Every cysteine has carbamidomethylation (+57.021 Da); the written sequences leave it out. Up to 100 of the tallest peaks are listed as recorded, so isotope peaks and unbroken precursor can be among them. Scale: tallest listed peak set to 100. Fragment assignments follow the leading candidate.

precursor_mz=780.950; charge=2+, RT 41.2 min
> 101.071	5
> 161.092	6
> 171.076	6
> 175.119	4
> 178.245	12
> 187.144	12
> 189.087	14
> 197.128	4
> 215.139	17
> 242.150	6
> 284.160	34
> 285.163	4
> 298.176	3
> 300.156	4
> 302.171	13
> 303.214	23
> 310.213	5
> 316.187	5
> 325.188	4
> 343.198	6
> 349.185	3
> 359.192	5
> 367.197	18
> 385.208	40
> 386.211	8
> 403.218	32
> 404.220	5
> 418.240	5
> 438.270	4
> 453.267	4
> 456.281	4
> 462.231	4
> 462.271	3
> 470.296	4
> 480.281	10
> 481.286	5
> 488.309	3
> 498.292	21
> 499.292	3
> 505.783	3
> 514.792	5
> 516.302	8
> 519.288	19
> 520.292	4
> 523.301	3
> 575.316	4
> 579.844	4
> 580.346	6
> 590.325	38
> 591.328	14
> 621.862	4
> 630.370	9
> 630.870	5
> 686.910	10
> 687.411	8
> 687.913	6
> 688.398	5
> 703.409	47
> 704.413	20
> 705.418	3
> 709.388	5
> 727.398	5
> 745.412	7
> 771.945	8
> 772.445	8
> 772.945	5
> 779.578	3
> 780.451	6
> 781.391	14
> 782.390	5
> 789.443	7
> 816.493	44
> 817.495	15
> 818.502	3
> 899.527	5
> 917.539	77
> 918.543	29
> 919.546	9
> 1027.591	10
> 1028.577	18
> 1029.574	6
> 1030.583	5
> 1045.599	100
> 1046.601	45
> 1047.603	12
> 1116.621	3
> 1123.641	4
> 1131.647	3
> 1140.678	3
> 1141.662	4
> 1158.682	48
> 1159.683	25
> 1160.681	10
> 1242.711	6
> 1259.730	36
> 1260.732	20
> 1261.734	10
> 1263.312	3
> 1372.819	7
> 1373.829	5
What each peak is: y2 +RK = 303.214 | y3 +D = 418.240 | y4 +T = 519.288 | y5 +A = 590.325 | y6 +L = 703.409 | y7 +L = 816.493 | y8 +T = 917.539 | y9 +Q = 1045.599 | y9^2 = 523.301 | y10 +L = 1158.682 | y10^2 = 579.844 | y11 +T = 1259.730 | y11^2 = 630.370 | y12 +L = 1372.819 | y12^2 = 686.910 | b2 +ST = 189.087 | b3 +L = 302.171 | b4 +T = 403.218 | b5 +L = 516.302 | b7 +QT = 745.412 | y8-18 = 899.527 | y9-18 = 1027.591 | y9-17 = 1028.577 | y9-17^2 = 514.792 | y10-18 = 1140.678 | y10-17 = 1141.662 | y11-17 = 1242.711 | y11-17^2 = 621.862 | b2-18 = 171.076 | b3-18 = 284.160 | b4-18 = 385.208 | b5-18 = 498.292 | b7-18 = 727.398 | a2 = 161.092 | a5 = 488.309 | prec-18^2 = 771.945 | int. TL-28 = 187.144 | int. TL-18 = 197.128 | int. TL = 215.139 | int. LQ = 242.150 | int. TLT-18 = 298.176 | int. TLT = 316.187 | int. TLQ-18 = 325.188 | int. TLQ = 343.198 | int. LTLQ = 456.281 | imm. Q = 101.071 | b3-18 M+1 = 285.163 | b4-18 M+1 = 386.211 | b4 M+1 = 404.220 | b5-18 M+1 = 499.292 | y4 M+1 = 520.292 | y5 M+1 = 591.328 | y11^2 M+1 = 630.870 | y12^2 M+1 = 687.411 | y12^2 M+2 = 687.913 | y6 M+1 = 704.413 | y6 M+2 = 705.418 | prec-18^2 M+1 = 772.445 | prec-18^2 M+2 = 772.945 | y7 M+1 = 817.495 | y7 M+2 = 818.502 | y8 M+1 = 918.543 | y8 M+2 = 919.546 | y9-17 M+1 = 1029.574 | y9-17 M+2 = 1030.583 | y9 M+1 = 1046.601 | y9 M+2 = 1047.603 | y10 M+1 = 1159.683 | y10 M+2 = 1160.681 | y11 M+1 = 1260.732 | y11 M+2 = 1261.734 | y12 M+1 = 1373.829
Candidates, best first:
  STLTLQTLLATDRK (0.99)
Modifications: none
Calculated monoisotopic mass: 1559.8883 Da
Explained intensity: 87%
Cleavages seen: 11 of 13

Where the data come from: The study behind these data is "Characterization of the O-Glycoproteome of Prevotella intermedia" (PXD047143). Organism of origin: Prevotella intermedia ATCC 25611 = DSM 20706. Experimental condition: strain: ATCC 25611. Protease for the digest: trypsin. Instrument | Orbitrap Fusion Lumos.